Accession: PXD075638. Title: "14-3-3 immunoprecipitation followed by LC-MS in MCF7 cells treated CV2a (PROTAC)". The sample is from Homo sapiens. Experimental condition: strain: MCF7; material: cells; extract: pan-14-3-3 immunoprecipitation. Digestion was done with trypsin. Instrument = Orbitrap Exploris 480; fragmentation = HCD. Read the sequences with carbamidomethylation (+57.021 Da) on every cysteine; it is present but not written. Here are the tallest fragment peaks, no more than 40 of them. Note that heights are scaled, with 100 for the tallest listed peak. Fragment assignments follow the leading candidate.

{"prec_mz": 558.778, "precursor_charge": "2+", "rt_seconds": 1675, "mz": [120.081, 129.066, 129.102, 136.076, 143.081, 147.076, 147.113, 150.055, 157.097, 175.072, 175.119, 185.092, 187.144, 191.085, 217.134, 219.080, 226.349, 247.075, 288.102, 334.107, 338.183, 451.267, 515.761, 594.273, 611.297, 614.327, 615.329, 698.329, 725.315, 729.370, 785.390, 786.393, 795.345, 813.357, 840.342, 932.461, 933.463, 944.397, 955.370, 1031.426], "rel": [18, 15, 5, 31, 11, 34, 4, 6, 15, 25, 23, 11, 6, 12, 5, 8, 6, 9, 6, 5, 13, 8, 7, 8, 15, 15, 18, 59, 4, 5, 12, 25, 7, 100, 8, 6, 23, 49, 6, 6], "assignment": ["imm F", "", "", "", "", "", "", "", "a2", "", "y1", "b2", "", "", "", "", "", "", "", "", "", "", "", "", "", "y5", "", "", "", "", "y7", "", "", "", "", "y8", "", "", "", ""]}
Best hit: SPFGNPENVR
Certainty: good, 90%
Monoisotopic mass: 1115.5360 Da
Intensity explained: 15%
Protein match: Dedicator of cytokinesis protein 6 (DOCK6, Q96HP0)
Position in protein: 1343-1352
Precursor neutral mass: 1115.541 Da
Stretches of unproven order: S1-P2, G4-N5, P6-V9
Likely also present: SSMDSCLYR [z=2] - b2 175.072, y2 338.183, y3 451.267, y4 611.297, y5 698.329, y6 813.357, y7 944.397, y8 1031.426